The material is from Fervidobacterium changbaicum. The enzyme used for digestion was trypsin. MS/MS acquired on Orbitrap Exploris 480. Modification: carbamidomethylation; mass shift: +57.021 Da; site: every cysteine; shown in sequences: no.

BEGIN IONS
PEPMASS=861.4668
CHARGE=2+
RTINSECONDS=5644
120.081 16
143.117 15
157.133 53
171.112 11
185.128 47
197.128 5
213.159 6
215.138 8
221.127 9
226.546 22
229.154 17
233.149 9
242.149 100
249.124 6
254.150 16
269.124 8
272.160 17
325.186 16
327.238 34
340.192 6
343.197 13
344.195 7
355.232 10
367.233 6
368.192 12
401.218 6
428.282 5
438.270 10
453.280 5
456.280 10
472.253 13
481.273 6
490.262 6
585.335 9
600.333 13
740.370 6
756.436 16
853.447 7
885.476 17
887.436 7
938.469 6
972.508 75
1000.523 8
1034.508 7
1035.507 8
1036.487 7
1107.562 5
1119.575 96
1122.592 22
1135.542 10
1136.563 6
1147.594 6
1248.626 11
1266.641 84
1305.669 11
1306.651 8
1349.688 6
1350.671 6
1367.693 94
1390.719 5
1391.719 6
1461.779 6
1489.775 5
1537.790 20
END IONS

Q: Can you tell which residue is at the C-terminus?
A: T (threonine).

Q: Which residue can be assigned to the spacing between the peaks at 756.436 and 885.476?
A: It works out to 129.040, which fits glutamate (E) (residue mass 129.043).

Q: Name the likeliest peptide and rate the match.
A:
1. ALGLTFFSERPGNVLT 0.99

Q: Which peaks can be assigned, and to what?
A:
mz,ion
120.081,imm(F)
143.117,int. LG-28
157.133,a2
171.112,int. LG
185.128,b2
213.159,int. VL
215.138,y2-18
221.127,int. TF-28
233.149,y2
242.149,b3
249.124,int. TF
254.150,int. GLT-18
269.124,int. PGN
272.160,int. GLT
327.238,a4
355.232,b4
368.192,int. PGNV
428.282,a5
438.270,b5-18
456.280,b5
481.273,int. PGNVL
585.335,b6-18
600.333,y6
756.436,y7
885.476,y8
972.508,y9
1119.575,y10
1122.592,b10
1248.626,y11-18
1266.641,y11
1349.688,y12-18
1350.671,y12-17
1367.693,y12
1390.719,b13
1391.719,b13+i
1461.779,a14
1489.775,b14
1537.790,y14

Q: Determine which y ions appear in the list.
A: y2, y6, y7, y8, y9, y10, y11, y12 and y14.

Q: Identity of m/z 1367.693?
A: For m/z 1367.693, the assignment is y12: the last 12 residues (TFFSERPGNVLT), charge 1+.

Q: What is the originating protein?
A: Alanine--glyoxylate aminotransferase family protein (CBS1_01050, A0ABX5QQ07), residues 278 to 293.

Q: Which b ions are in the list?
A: b2, b3, b4, b5, b10, b13 and b14.